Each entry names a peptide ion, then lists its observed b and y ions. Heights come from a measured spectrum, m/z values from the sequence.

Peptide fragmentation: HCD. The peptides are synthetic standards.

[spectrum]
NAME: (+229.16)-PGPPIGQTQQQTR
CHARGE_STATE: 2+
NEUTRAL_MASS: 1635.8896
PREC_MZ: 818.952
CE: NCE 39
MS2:
• m=175.119 h=88 [y1+]
• m=276.167 h=14 [y2+]
• m=327.223 h=8 [b1+]
• m=384.244 h=100 [b2+]
• m=404.225 h=12 [y3+]
• m=481.297 h=20 [b3+]
• m=532.284 h=17 [y4+]
• m=627.333 h=3 [y11++]
• m=660.342 h=11 [y5+]
• m=691.434 h=31 [b5+]
• m=748.456 h=20 [b6+]
• m=761.390 h=8 [y6+]
• m=876.514 h=18 [b7+]
• m=946.470 h=26 [y8+]
• m=977.562 h=7 [b8+]
• m=1059.554 h=6 [y9+]
• m=1105.620 h=5 [b9+]
• m=1156.607 h=16 [y10+]
• m=1253.660 h=20 [y11+]
• m=1310.681 h=11 [y12+]

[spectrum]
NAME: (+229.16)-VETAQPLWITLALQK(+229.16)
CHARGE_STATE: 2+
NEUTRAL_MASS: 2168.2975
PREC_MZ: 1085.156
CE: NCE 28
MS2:
• m=329.239 h=24 [b1+]
• m=376.276 h=16 [y1+]
• m=458.281 h=20 [b2+]
• m=504.334 h=21 [y2+]
• m=559.329 h=13 [b3+]
• m=617.418 h=20 [y3+]
• m=630.366 h=37 [b4+]
• m=688.456 h=26 [y4+]
• m=758.425 h=100 [b5+]
• m=902.587 h=22 [y6+]
• m=968.561 h=22 [b7+]
• m=1015.671 h=19 [y7+]
• m=1154.641 h=18 [b8+]
• m=1201.751 h=18 [y8+]
• m=1267.725 h=18 [b9+]
• m=1411.887 h=77 [y10+]

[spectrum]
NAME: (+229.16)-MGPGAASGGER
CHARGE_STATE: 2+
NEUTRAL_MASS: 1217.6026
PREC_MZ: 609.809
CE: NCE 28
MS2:
• m=175.119 h=89 [y1+]
• m=361.211 h=97 [b1+]
• m=418.232 h=55 [b2+]
• m=505.237 h=9 [y5+]
• m=572.306 h=15 [b4+]
• m=576.274 h=13 [y6+]
• m=643.344 h=36 [b5+]
• m=647.311 h=6 [y7+]
• m=704.332 h=6 [y8+]
• m=714.381 h=36 [b6+]
• m=801.385 h=62 [y9+]
• m=858.406 h=100 [y10+]
• m=915.456 h=14 [b9+]
• m=1044.498 h=45 [b10+]